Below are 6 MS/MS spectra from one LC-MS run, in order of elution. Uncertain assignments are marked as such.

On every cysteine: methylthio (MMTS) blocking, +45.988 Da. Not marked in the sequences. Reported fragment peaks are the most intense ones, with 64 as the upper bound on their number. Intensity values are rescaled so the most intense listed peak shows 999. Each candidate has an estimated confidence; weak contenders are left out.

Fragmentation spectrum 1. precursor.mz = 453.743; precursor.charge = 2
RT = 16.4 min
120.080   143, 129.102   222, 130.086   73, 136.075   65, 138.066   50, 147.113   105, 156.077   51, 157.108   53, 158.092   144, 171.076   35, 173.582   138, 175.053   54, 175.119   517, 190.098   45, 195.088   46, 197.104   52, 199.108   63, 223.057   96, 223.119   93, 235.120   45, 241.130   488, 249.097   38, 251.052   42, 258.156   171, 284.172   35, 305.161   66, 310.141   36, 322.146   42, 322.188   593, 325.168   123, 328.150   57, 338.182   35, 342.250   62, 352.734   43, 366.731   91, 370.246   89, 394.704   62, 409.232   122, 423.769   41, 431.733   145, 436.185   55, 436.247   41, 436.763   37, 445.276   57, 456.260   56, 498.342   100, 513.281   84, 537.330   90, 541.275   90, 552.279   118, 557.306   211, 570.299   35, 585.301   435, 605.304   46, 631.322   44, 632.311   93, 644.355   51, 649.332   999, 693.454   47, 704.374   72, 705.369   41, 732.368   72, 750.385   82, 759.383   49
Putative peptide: TRPTEFR
Est. probability: 99%
Matched intensity: 62%
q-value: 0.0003
Species: Mus musculus
Assigned peaks:
- 649.332: y5
- 322.188: y2
- 175.119: y1
- 241.130: b2-NH3
- 585.301: b5
- 557.306: a5
- 258.156: b2
- 158.092: y1-NH3
- 120.080: imm(F)
- 325.168: y5++
- 552.279: y4
- 632.311: y5-NH3
- 732.368: b6
- 704.374: a6
- 305.161: y2-NH3
- 199.108: internal PT
- 394.704: y6-NH3++
- 328.150: internal PTE
- 456.260: b4
- 157.108: y1-H2O
- 631.322: y5-H2O
- 310.141: internal PTE-H2O
- 338.182: b3-NH3

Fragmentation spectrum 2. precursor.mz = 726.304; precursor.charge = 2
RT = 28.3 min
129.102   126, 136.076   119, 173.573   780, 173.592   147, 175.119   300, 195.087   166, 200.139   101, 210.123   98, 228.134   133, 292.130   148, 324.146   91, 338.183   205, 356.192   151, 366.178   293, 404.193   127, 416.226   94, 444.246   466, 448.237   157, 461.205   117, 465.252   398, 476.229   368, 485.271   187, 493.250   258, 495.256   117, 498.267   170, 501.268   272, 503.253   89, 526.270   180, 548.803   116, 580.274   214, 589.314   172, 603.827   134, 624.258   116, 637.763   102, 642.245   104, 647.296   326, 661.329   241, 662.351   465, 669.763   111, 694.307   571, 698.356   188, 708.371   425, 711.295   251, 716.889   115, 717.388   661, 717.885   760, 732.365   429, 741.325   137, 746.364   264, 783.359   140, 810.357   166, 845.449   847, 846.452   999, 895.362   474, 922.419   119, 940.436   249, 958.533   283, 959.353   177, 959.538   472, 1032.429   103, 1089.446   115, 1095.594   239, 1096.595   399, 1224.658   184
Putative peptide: IGQGHCVSGMGM[+15.9949]GR
Est. probability: 45%
Competing matches: IGQGHCVSGM[+15.9949]GMGR (confidence 40%)
Species: Mus musculus
Assigned peaks for the leading candidate:
- 694.307: parent-CH4SO++
- 895.362: y9-CH4SO
- 476.229: b5-NH3
- 647.296: y7-CH4SO
- 175.119: y1
- 746.364: y8-CH4SO
- 493.250: b5
- 711.295: y7
- 338.183: b4-H2O
- 959.353: y9
- 810.357: y8
- 356.192: b4
- 624.258: y6
- 669.763: y13++
- 642.245: b6
- 637.763: y13-CH4SO++
Further peaks fit a co-eluting peptide: QVQHILASASPSGR, charge 2, m/z 725.89; its peaks: b2 228.134, y4 416.226, y5 503.253, y7 661.329, y8 732.365, y9 845.449, y10 958.533, y11 1095.594

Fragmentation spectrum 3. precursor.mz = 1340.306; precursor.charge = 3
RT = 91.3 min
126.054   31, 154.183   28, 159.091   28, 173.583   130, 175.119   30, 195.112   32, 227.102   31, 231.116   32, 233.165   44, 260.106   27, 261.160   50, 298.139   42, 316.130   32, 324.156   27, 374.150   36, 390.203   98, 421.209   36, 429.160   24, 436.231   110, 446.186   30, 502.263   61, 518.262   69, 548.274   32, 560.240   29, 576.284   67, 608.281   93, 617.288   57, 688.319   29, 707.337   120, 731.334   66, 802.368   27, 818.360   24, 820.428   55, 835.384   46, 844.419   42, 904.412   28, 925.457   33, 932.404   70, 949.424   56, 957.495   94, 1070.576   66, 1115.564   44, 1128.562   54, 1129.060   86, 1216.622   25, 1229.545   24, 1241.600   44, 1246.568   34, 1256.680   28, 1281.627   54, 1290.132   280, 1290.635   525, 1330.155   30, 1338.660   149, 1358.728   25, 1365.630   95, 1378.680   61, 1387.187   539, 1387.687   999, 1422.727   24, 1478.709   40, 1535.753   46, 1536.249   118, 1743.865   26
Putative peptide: FIEWMQNPEAPPPPEPTWEEQQTSVLHLVGDNFR
Est. probability: 99%
Matched intensity: 81%
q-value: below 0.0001
Species: Mus musculus
Assigned peaks:
- 1387.687: y24++ isotope
- 1387.187: y24++
- 1290.635: y22++ isotope
- 1290.132: y22++
- 1338.660: y23++
- 1536.249: y27++ isotope
- 436.231: y3
- 390.203: b3
- 957.495: y8
- 608.281: y5
- 1129.060: y19++ isotope
- 932.404: b7-NH3
- 518.262: internal PPPPE
- 576.284: b4
- 1070.576: y9
- 1378.680: y24-NH3++
- 949.424: b7
- 820.428: y7
- 1281.627: y22-NH3++
- 1128.562: y19++
- 261.160: b2
- 835.384: b6
- 1535.753: y27++
- 1241.600: y21++
- 233.165: a2
- 298.139: internal PEA
- 1478.709: y26-NH3++
- 421.209: internal PPPE
- 374.150: internal MQN
- 1246.568: b10
- 195.112: internal PP
- 316.130: internal EW
- 227.102: internal PE
- 1330.155: y23-NH3++
- 446.186: internal WMQ
- 175.119: y1
- 159.091: imm(W)
- 1256.680: y11
- 260.106: internal MQ
- 324.156: internal PPE
- 818.360: b6-NH3
- 1229.545: b10-NH3

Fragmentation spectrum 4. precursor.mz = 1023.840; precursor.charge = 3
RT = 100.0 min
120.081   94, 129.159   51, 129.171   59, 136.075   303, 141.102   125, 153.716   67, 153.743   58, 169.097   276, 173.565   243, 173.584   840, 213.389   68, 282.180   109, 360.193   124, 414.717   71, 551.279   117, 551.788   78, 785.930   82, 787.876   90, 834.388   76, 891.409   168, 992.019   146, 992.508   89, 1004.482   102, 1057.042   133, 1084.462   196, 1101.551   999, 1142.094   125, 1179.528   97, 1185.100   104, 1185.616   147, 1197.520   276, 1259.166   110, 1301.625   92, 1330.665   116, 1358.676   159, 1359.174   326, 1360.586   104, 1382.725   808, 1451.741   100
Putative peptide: TSSGGFGGNDGFLYLTLPALPLGGVGNSGMGR
Est. probability: 60%
Competing matches: none of these (confidence 40%)
Assigned peaks:
- 1101.551: y12
- 173.584: y3-NH3++
- 1382.725: y15
- 136.075: imm(Y)
- 169.097: internal PA
- 1197.520: b13
- 891.409: y10
- 141.102: internal PA-CO
- 551.279: y12++
- 282.180: internal LPA
- 1360.586: b14
- 120.081: imm(F)
- 834.388: y9

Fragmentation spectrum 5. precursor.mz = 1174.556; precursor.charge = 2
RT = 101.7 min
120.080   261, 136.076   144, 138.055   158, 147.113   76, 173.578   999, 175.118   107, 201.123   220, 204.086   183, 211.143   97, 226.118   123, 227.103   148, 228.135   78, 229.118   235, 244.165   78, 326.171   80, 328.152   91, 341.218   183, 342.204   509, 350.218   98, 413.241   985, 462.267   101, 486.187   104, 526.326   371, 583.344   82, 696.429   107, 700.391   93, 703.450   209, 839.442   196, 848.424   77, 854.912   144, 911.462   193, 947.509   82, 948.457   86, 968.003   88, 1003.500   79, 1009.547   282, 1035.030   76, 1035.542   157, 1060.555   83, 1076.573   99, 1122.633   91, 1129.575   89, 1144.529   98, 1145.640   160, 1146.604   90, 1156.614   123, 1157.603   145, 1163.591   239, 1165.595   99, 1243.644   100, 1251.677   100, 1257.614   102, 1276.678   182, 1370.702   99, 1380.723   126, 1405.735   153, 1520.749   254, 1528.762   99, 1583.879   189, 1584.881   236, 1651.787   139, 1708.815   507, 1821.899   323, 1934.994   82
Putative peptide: FNSDFEDIEEIGLGGFGQVFK
Est. probability: 90%
Matched intensity: 10%
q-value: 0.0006
Species: Mus musculus
Assigned peaks:
- 1009.547: y10
- 120.080: imm(F)
- 839.442: y8
- 1380.723: y13
- 1251.677: y12
- 1122.633: y11
- 147.113: y1

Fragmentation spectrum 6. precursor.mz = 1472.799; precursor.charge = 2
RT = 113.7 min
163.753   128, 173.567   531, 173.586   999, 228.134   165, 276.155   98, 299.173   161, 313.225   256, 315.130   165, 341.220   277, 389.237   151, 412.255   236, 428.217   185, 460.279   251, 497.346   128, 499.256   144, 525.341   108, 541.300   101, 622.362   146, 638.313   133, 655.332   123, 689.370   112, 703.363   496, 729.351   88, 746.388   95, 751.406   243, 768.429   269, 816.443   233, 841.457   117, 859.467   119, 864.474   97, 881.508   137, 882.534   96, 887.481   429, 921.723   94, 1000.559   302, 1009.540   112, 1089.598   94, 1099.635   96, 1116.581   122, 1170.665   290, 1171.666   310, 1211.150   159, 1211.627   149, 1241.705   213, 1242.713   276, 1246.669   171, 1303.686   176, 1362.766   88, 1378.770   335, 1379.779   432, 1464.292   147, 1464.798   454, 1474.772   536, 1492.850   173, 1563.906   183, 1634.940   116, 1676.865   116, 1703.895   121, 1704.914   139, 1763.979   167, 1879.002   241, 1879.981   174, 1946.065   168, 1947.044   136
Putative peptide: IGGILANELSVDEAALHAAVIAINEAIEK
Est. probability: 98%
Matched intensity: 53%
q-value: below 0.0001
Species: Mus musculus
Assigned peaks:
- 703.363: y6
- 1464.798: parent-NH3++ isotope
- 1379.779: y13 isotope
- 887.481: y8
- 1378.770: y13
- 1171.666: y11 isotope
- 1000.559: y9
- 1170.665: y11
- 341.220: b4
- 1242.713: y12 isotope
- 768.429: b8
- 313.225: a4
- 460.279: y4
- 751.406: b8-NH3
- 412.255: internal ILAN
- 816.443: y7
- 1241.705: y12
- 228.134: b3
- 315.130: internal ANE
- 299.173: internal LAN
- 389.237: y3
- 1464.292: parent-NH3++
- 622.362: b7-NH3
- 881.508: b9
- 497.346: a6
- 1703.895: b17
- 525.341: b6
- 276.155: y2
- 864.474: b9-NH3
- 1099.635: y10

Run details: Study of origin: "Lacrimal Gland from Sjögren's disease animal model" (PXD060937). The material is from Mus musculus. The study compares the lacrimal gland proteome of a mouse model of Sjögren's disease and aqueous-deficient dry eye with wild-type control mice. Lacrimal glands from 38-week-old male NOD-derived NOR/LtJ mice and age- and sex-matched BALB/c controls were analysed by label-free quantitative proteomics. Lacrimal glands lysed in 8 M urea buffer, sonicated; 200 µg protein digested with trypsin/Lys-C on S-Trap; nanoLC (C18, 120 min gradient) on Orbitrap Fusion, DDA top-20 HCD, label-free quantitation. Protease for the digest: trypsin. Fragmentation by HCD; spectra measured on Orbitrap Fusion ETD.